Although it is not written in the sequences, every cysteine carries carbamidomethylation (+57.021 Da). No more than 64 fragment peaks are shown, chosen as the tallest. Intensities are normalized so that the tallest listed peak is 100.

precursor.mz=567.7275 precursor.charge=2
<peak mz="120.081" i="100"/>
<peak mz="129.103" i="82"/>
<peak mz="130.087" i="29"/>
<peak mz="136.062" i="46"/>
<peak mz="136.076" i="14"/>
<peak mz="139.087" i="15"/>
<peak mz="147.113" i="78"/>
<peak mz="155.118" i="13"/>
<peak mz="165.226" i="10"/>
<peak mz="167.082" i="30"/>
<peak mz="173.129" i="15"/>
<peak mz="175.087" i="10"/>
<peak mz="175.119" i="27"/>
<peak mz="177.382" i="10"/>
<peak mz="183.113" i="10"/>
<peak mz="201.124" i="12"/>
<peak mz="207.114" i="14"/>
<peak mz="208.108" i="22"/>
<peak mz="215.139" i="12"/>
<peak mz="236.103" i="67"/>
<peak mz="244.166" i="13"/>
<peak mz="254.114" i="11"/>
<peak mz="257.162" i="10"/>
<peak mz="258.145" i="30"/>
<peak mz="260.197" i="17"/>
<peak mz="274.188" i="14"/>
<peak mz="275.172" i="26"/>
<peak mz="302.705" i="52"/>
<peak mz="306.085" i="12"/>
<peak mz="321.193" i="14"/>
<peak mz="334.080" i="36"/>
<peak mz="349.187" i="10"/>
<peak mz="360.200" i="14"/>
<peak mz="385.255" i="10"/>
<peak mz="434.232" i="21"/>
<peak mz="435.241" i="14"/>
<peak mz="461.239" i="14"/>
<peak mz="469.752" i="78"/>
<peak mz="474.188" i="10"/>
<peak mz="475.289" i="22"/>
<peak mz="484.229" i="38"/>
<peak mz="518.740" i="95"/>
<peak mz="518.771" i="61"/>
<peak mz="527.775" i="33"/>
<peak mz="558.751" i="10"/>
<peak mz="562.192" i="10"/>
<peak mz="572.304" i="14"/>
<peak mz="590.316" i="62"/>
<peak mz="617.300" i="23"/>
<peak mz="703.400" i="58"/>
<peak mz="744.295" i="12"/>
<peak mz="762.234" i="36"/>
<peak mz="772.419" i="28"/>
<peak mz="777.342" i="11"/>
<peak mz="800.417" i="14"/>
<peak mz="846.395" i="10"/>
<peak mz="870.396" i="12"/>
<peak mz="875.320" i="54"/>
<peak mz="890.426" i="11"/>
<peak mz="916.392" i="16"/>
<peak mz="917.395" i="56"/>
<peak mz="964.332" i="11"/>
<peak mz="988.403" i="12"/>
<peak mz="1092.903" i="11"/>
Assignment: S(+79.97)PS(+79.97)IDSIQK - 99%
Precursor error: -0.2 ppm
Bond coverage: 7 of 8
Order not fixed by the main ion series: S6-I7
Interpreted peaks:
y1-18 129.103
y1-17 130.087
y1 147.113
b2-98 167.082
y2-18 257.162
y2-17 258.145
y2 275.172
b3-98 334.080
y8-98(2+) 435.241
y4 475.289
y8(2+) 484.229
precursor-98(2+) 518.740
b5-98 562.192
y5-18 572.304
y5 590.316
y6 703.400
y7-98 772.419
y7 870.396

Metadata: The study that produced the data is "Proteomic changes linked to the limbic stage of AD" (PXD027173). Sample from Homo sapiens. Recorded for this sample: material: brain tissue, hippocampal formation; clinical group: Alzheimer's disease (Braak stage III-IV); extract: Fe(III)-IMAC phosphopeptide enrichment. The digestion used trypsin. The instrument was Q Exactive HF, and the fragmentation method was HCD.